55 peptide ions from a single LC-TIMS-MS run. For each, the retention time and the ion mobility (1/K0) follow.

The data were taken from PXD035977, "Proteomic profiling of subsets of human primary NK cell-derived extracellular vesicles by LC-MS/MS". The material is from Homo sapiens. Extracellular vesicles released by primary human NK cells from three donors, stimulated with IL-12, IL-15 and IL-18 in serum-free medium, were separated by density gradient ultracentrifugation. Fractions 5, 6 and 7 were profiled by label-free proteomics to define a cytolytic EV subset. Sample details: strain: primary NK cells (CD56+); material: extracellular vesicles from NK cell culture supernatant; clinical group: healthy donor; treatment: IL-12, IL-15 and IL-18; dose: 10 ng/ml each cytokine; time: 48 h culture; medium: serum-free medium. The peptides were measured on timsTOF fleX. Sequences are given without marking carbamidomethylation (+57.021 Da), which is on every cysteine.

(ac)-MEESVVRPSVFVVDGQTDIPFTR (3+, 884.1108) RT 51.2 min; 1/K0 = 1.102
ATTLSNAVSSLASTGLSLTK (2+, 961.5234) RT 47.5 min; 1/K0 = 1.224
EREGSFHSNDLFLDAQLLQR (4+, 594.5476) RT 34.0 min; 1/K0 = 0.875
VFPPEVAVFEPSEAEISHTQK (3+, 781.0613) RT 36.6 min; 1/K0 = 1.019
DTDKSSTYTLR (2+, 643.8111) RT 9.5 min; 1/K0 = 0.934
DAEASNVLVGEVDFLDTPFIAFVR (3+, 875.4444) RT 65.3 min; 1/K0 = 1.091
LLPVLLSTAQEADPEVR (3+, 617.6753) RT 41.5 min; 1/K0 = 0.892
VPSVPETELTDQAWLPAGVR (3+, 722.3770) RT 43.5 min; 1/K0 = 0.946
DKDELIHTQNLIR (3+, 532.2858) RT 19.9 min; 1/K0 = 0.859
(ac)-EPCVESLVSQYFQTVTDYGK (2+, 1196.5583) RT 62.6 min; 1/K0 = 1.271
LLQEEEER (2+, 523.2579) RT 9.8 min; 1/K0 = 0.859
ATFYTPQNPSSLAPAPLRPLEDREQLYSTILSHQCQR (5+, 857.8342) RT 41.1 min; 1/K0 = 1.059
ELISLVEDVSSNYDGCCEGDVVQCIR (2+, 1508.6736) RT 47.8 min; 1/K0 = 1.267
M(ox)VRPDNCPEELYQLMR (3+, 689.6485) RT 29.9 min; 1/K0 = 0.865
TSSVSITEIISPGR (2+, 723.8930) RT 32.2 min; 1/K0 = 0.990
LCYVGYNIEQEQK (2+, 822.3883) RT 23.7 min; 1/K0 = 1.052
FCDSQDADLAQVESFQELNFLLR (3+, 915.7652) RT 57.7 min; 1/K0 = 1.111
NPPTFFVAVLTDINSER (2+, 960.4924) RT 56.1 min; 1/K0 = 1.163
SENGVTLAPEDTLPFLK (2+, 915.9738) RT 44.2 min; 1/K0 = 1.136
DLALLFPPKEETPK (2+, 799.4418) RT 49.0 min; 1/K0 = 1.089
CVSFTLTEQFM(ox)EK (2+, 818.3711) RT 31.6 min; 1/K0 = 1.064
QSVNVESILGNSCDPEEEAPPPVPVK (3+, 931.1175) RT 39.3 min; 1/K0 = 1.010
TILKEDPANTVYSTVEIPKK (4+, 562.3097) RT 26.1 min; 1/K0 = 0.872
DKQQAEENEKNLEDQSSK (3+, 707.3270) RT 7.9 min; 1/K0 = 0.865
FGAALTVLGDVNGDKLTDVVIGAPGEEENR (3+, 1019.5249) RT 48.4 min; 1/K0 = 1.050
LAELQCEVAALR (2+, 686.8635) RT 29.1 min; 1/K0 = 0.968
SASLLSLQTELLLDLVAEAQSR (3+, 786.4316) RT 64.9 min; 1/K0 = 1.038
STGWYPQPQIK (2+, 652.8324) RT 23.5 min; 1/K0 = 0.950
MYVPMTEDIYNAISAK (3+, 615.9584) RT 44.7 min; 1/K0 = 0.878
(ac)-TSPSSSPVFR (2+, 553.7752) RT 22.2 min; 1/K0 = 0.873
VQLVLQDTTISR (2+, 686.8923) RT 27.1 min; 1/K0 = 0.998
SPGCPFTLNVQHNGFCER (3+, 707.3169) RT 25.8 min; 1/K0 = 0.918
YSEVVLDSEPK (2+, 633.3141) RT 18.7 min; 1/K0 = 0.955
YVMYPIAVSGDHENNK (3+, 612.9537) RT 22.4 min; 1/K0 = 0.923
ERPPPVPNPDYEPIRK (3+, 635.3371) RT 17.1 min; 1/K0 = 0.895
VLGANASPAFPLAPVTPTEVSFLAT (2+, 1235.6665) RT 60.8 min; 1/K0 = 1.272
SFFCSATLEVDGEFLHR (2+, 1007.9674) RT 41.1 min; 1/K0 = 1.225
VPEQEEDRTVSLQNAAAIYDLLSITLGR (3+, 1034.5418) RT 59.4 min; 1/K0 = 1.101
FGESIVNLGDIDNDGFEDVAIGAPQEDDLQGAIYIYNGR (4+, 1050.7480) RT 57.9 min; 1/K0 = 1.189
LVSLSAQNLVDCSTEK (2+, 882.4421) RT 29.3 min; 1/K0 = 1.090
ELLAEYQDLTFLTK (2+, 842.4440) RT 47.4 min; 1/K0 = 1.126
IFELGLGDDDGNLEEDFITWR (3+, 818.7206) RT 57.9 min; 1/K0 = 1.010
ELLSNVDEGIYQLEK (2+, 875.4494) RT 39.0 min; 1/K0 = 1.111
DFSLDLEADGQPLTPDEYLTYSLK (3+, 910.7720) RT 56.6 min; 1/K0 = 1.043
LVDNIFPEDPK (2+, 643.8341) RT 28.8 min; 1/K0 = 0.954
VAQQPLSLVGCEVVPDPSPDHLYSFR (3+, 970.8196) RT 44.0 min; 1/K0 = 1.045
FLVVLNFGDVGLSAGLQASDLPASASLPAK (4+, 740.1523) RT 59.2 min; 1/K0 = 1.011
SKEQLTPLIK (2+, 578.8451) RT 14.0 min; 1/K0 = 0.875
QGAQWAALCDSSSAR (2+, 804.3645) RT 20.6 min; 1/K0 = 1.029
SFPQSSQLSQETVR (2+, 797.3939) RT 19.5 min; 1/K0 = 1.035
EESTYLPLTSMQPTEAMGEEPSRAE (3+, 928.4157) RT 38.8 min; 1/K0 = 0.983
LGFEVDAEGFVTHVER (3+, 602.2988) RT 36.3 min; 1/K0 = 0.884
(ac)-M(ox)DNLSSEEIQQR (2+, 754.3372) RT 19.8 min; 1/K0 = 1.014
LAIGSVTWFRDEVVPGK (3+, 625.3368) RT 39.1 min; 1/K0 = 0.879
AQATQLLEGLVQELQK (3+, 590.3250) RT 54.5 min; 1/K0 = 0.871